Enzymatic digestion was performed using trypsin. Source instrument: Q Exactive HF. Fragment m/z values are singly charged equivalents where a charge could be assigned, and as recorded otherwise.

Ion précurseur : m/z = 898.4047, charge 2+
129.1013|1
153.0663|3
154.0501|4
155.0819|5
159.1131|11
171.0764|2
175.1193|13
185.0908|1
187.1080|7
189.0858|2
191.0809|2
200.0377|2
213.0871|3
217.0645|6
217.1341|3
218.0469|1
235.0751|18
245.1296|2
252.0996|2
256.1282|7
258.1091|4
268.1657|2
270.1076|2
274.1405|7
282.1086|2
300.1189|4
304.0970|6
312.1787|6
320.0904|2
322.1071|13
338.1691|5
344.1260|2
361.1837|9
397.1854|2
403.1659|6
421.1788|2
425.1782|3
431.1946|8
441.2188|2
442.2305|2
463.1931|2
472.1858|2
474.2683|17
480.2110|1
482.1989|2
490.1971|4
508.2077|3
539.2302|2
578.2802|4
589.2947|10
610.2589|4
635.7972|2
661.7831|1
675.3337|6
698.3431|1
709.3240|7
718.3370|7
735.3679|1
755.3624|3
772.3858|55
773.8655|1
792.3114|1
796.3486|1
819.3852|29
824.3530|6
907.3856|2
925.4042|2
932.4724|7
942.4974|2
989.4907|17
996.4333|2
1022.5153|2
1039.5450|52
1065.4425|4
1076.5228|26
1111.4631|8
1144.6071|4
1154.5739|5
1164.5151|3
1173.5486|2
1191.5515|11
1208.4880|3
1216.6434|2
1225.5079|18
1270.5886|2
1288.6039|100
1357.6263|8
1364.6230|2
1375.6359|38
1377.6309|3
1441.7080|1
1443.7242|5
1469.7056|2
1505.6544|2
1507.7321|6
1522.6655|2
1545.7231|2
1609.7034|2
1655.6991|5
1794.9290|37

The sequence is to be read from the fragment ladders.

The precursor appears at m/z 898.4047 with charge 2+; its neutral mass is 1794.795 Da.

y ladder (C-terminus first), start = water + proton (19.018):
y1 175.1193: +156.1015 = R
y? 361.1837: +186.0644 = a gap, perhaps W, or A + D, or E + G
y? 474.2683: +113.0846 = L/I
y? 589.2947: +115.0264 = D
y? 718.3370: +129.0423 = E
y? 819.3852: +101.0482 = T
y? 932.4724: +113.0872 = L/I
y? 989.4907: +57.0183 = G
y? 1076.5228: +87.0321 = S
y? 1191.5515: +115.0287 = D
y? 1288.6039: +97.0524 = P
y? 1375.6359: +87.0320 = S
y? 1522.6655: +147.0296 = M(+15.99)
y? 1609.7034: +87.0379 = S
What remains between the final y ion and the whole peptide (MH+)? 186.10 = a gap, perhaps W, or S + V

The b-ion series, read from the N-terminus, with a start of 1.007 (one proton):
b2 187.1080: +186.1007 = a gap, perhaps S + V
b3 274.1405: +87.0325 = S
b4 421.1788: +147.0383 = M(+15.99)
b5 508.2077: +87.0289 = S

That gives (186.1007 Da)SM(+15.99)SPDSGLTEDL(186.0644 Da)R; these steps do not settle the rest. L stands for leucine or isoleucine, which have the same mass.

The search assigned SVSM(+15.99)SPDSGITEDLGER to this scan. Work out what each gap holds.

186.1007 = SV (calculated 186.100)
186.0644 = GE (calculated 186.064)
Peptide mass: 1794.794 Da (calculated).

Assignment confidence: 99%
Peak annotations: 159.1131 a2 | 175.1193 y1 | 185.0908 SP internal | 187.1080 b2 | 213.0871 PD internal | 217.0645 SM(+15.99)-H2O internal | 235.0751 SM(+15.99) internal | 256.1282 b3-H2O | 274.1405 b3 | 282.1086 SPD-H2O internal | 300.1189 SPD internal | 304.0970 SM(+15.99)S-H2O internal | 322.1071 SM(+15.99)S internal | 361.1837 y3 | 403.1659 b4-H2O | 421.1788 b4 | 474.2683 y4 | 480.2110 a5 | 490.1971 b5-H2O | 508.2077 b5 | 589.2947 y5 | 635.7972 y12-H2O++ | 718.3370 y6 | 796.3486 y15-H2O++ | 819.3852 y7 | 932.4724 y8 | 989.4907 y9 | 1076.5228 y10 | 1173.5486 y11-H2O | 1191.5515 y11 | 1270.5886 y12-H2O | 1288.6039 y12 | 1357.6263 y13-H2O | 1375.6359 y13 | 1505.6544 y14-NH3 | 1522.6655 y14 | 1609.7034 y15